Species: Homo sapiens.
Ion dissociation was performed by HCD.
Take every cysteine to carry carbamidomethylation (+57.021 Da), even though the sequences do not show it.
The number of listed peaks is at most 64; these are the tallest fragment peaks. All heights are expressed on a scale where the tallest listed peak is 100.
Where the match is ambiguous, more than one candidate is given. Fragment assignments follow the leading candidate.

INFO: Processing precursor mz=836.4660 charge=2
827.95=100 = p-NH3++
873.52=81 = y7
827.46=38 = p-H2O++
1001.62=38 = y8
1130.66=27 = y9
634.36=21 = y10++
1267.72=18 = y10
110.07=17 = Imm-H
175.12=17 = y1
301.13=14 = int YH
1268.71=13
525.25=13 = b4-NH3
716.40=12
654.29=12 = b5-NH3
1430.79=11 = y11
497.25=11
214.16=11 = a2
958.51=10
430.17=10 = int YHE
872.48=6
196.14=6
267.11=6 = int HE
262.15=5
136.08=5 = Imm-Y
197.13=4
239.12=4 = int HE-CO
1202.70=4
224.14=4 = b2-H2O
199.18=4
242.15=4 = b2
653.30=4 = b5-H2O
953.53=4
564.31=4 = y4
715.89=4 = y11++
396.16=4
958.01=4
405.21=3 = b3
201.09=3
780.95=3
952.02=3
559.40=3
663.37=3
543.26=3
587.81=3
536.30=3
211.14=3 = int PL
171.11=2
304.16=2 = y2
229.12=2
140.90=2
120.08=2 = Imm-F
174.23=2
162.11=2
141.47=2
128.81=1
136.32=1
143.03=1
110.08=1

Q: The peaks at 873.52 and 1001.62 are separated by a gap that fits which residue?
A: Between the peaks lies a gap of 128.10, matching lysine (K), for which the residue mass is 128.09.

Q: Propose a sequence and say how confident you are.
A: {"QLYHEKPLVFLER": 0.99}

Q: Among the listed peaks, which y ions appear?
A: y1, y2, y4, y7, y8, y9, y10 and y11.

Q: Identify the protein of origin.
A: Coiled-coil domain-containing protein 97 (CCDC97, Q96F63), residues 98 to 110.

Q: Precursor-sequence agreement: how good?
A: Computed m/z 836.4645, giving +1.8 ppm error.